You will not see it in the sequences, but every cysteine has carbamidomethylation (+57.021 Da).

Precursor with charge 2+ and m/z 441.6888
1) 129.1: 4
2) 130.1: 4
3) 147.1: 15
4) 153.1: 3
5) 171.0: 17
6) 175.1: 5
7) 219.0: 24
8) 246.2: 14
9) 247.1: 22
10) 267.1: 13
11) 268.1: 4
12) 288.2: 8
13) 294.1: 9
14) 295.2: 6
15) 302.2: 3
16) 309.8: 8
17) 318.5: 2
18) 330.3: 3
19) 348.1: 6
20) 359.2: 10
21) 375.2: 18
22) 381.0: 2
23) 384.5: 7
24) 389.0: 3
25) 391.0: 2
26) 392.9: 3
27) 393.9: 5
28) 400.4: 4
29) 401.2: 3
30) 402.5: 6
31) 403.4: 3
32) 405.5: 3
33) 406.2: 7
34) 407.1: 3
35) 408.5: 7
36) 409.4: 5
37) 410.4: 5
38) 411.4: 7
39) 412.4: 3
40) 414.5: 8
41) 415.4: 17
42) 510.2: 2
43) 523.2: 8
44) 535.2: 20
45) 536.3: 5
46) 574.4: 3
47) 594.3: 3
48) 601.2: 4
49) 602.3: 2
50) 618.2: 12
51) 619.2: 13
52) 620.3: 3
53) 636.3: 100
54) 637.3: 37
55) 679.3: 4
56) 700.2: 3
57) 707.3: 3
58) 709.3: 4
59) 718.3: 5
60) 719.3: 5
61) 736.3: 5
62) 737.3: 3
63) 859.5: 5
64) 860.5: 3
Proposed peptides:
* DMTCEVK | 98%
Formula: C34H59N9O14S2 | Matched intensity: 56% | Bond coverage: 5 of 6 | Observed mass: 881.363 Da
Peak labels: 129.1 (y1-H2O) | 130.1 (y1-NH3) | 147.1 (y1) | 219.0 (a2) | 246.2 (y2) | 247.1 (b2) | 348.1 (b3) | 375.2 (y3) | 535.2 (y4) | 536.3 (y4 M+1) | 618.2 (y5-H2O) | 619.2 (b5-H2O) | 620.3 (b5-H2O M+1) | 636.3 (y5) | 637.3 (y5 M+1) | 718.3 (b6-H2O) | 736.3 (b6)

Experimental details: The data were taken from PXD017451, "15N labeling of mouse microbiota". Recorded for this sample: organism: Mus musculus gut microbiota; material: stool; treatment: 15N-labelled diet; mixture: labelled sample plus unlabelled day 0 reference. enzyme=trypsin. The instrument was LTQ Orbitrap Elite, and the fragmentation method was CID. Fragment tolerance: 0.5 m/z.